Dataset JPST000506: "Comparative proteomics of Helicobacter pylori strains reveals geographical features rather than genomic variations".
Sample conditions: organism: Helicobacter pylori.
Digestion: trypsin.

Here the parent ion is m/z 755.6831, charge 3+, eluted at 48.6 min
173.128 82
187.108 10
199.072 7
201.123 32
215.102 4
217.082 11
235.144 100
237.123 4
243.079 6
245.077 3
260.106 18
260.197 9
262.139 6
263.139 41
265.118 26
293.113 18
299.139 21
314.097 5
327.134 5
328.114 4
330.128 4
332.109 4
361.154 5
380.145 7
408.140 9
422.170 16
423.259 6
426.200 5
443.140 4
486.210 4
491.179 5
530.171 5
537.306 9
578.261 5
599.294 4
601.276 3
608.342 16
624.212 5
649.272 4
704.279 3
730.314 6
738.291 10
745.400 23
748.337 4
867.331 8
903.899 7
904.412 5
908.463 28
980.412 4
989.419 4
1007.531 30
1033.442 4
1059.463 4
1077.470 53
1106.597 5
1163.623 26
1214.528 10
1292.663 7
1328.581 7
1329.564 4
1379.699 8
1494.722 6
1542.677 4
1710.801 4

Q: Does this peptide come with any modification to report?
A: No, none to report.

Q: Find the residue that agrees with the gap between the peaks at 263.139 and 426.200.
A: Observed difference: 163.061. Matching residue: tyrosine (Y). Residue mass: 163.063.

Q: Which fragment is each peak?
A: 260.197: y2 +LK, 423.259: y3 +Y, 537.306: y4 +N, 608.342: y5 +A, 745.400: y6 +H, 908.463: y7 +Y, 1007.531: y8 +V, 1106.597: y9 +V, 1163.623: y10 +G, 1292.663: y11 +E, 1379.699: y12 +S, 1494.722: y13 +D, 1710.801: y15 +DT, 263.139: b2 +VY, 426.200: b3 +Y, 235.144: a2, 199.072: internal-DT-H2O, 217.082: internal-DT, 245.077: internal-ED, 265.118: internal-YE-CO, 293.113: internal-YE, 299.139: internal-YY-CO, 314.097: internal-DTD-H2O, 327.134: internal-YY, 332.109: internal-DTD, 408.140: internal-YED, 486.210: internal-YHAN

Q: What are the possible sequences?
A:
* VYYEDTDSEGVVYHANYLK (confident)
Likely interfering peptide: SIMQTYDVNHPLEC(cam)GVC(cam)DK (3+), giving 201.123: b2, 262.139: y2, 422.170: y3, 578.261: y5, 738.291: y6, 867.331: y7, 980.412: y8, 1077.470: y9, 1214.528: y10, 1328.581: y11, 1542.677: y13